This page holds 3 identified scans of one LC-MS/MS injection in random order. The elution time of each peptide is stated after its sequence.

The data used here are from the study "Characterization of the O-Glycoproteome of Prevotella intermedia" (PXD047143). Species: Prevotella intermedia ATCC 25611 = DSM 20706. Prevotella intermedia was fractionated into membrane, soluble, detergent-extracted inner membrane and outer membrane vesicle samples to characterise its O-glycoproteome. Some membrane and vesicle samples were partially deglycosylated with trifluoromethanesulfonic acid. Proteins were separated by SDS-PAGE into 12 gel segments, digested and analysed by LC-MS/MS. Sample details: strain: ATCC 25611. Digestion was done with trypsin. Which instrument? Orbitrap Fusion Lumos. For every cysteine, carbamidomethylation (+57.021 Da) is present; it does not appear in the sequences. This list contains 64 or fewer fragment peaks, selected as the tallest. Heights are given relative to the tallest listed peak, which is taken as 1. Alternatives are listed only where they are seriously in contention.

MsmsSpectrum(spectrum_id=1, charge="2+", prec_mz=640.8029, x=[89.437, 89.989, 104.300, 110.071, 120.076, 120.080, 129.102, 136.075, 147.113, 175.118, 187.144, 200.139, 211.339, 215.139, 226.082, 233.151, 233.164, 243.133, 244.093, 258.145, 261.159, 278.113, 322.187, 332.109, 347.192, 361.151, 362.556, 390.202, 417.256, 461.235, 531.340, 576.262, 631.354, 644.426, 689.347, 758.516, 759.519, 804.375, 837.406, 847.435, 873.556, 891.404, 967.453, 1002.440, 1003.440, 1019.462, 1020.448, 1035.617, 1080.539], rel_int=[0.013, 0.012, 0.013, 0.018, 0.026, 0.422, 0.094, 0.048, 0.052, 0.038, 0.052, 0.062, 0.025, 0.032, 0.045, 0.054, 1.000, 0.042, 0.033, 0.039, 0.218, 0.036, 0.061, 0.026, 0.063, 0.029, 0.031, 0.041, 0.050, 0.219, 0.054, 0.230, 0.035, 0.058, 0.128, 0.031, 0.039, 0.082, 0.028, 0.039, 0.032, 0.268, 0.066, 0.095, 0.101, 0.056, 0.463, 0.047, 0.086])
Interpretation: FIESDLN[Deamidated]NAEK (prob. 95%)
Interpreted peaks: 233.164: a2; 1020.448: y9; 120.080: Imm-F; 891.404: y8; 576.262: y5; 461.235: y4; 261.159: b2; 689.347: y6; 1003.440: y9-18 isotope; 1002.440: y9-18; 129.102: y1-18; 804.375: y7; 347.192: y3; 147.113: y1; 243.133: internal IE; 390.202: b3; 258.145: y2-18; 215.139: internal IE-28; 332.109: internal ESD
Eluted at 30.9 min

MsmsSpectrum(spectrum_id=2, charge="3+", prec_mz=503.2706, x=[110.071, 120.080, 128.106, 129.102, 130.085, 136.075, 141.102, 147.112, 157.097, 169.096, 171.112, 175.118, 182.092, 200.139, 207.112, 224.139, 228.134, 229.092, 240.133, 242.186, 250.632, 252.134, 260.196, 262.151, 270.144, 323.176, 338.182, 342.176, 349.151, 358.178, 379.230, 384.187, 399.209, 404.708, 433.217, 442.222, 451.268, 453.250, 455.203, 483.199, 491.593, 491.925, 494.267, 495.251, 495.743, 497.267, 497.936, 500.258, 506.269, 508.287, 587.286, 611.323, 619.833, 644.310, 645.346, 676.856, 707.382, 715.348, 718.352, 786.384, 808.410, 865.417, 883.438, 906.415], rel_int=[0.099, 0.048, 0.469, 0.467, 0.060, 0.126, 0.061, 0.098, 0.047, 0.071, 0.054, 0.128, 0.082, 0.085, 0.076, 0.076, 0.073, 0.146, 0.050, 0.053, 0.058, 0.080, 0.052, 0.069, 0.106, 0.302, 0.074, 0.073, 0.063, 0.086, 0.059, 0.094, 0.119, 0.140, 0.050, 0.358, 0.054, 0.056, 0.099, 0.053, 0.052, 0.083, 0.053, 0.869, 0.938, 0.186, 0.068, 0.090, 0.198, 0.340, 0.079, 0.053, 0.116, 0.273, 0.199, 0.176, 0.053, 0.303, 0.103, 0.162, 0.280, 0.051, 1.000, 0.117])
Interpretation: [Acetyl]-LNNLKPAAGSTHSR (prob. 90%)
Interpreted peaks: 883.438: y9; 128.106: a1; 442.222: y9^2+; 715.348: y7; 644.310: y6; 506.269: y10^2+; 497.267: b4; 676.856: y13^2+; 786.384: y8; 229.092: internal NN; 175.118: y1; 399.209: y3; 619.833: y12^2+; 270.144: b2; 110.071: Imm-H; 384.187: b3; 500.258: y4; 358.178: y7^2+; 200.139: internal NL-28; 252.134: b2-18; 587.286: y5; 228.134: internal NL; 342.176: internal NNL; 169.096: internal PA; 262.151: y2; 141.102: internal PA-28; 250.632: y4^2+; 242.186: internal LK; 611.323: y12-17^2+; 240.133: internal PAA; 433.217: y9-18^2+
Eluted at 23.3 min

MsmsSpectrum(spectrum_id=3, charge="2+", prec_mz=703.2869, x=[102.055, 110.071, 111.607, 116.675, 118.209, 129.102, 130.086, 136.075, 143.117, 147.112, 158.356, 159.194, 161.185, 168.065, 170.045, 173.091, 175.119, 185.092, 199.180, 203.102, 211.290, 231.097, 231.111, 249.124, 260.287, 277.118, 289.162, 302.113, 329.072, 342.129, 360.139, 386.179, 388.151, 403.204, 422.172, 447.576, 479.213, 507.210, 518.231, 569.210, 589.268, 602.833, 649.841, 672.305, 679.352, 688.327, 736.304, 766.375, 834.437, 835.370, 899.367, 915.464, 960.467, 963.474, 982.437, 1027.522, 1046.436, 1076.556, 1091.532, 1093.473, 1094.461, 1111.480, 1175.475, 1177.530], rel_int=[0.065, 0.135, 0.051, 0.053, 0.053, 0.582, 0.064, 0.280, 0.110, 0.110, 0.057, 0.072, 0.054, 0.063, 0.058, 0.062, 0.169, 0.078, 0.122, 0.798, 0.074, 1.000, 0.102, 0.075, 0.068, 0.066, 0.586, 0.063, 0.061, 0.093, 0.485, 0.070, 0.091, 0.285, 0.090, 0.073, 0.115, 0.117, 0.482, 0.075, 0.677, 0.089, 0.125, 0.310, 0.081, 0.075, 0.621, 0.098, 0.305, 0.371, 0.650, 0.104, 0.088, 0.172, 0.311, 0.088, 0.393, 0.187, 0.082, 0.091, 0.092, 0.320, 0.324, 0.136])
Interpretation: TEEFYM[Oxidation]AN[Deamidated]NNR (prob. 95%)
Interpreted peaks: 231.097: b2; 203.102: a2; 589.268: y5; 899.367: y7; 736.304: y6; 289.162: y2; 360.139: b3; 518.231: y4; 1046.436: y8; 835.370: y7-64; 1175.475: y9; 1111.480: y9-64; 982.437: y8-64; 672.305: y6-64; 403.204: y3; 136.075: Imm-Y; 175.119: y1; 507.210: b4; 479.213: a4; 342.129: b3-18; 249.124: internal EF-28; 386.179: y3-17; 277.118: internal EF; 102.055: Imm-E
Eluted at 27.7 min